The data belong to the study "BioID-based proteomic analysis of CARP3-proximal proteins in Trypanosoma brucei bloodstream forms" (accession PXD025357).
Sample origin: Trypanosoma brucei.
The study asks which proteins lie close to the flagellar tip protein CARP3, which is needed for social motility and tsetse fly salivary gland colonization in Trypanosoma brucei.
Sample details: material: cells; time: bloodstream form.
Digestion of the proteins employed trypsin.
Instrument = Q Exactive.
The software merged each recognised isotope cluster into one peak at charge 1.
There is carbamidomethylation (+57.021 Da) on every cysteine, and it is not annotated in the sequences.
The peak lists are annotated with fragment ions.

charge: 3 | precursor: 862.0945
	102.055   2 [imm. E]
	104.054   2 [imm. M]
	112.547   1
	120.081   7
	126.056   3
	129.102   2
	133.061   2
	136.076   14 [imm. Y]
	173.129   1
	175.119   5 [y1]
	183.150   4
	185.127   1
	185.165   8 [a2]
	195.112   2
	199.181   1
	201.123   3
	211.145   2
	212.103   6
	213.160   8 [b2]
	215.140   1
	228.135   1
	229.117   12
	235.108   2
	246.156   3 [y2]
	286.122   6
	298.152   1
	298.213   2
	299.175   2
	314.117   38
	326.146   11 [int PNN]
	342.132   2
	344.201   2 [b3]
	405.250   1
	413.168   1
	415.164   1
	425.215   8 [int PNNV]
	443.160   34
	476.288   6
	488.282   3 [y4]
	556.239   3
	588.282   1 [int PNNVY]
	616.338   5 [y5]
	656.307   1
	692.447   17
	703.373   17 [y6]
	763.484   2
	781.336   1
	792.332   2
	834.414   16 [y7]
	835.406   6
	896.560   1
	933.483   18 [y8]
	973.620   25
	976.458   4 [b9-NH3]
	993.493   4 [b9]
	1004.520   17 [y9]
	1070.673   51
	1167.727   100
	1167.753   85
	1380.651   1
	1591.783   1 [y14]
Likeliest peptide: LVMMGNYALPNNVYAVMSQLEAR
Reliability: almost certain
Modifications: none; Molecular formula: C113H182N30O33S3; Precursor mass error: -1.2 ppm; Matched intensity: 26%; Cleavages seen: 11 of 22; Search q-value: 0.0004; From protein: Kynureninase (KYNU, Q38FV7); Observed mass: 2583.262 Da; Stretches of unproven order: L1-V2, M4-L9, P10-Y14, L20-E21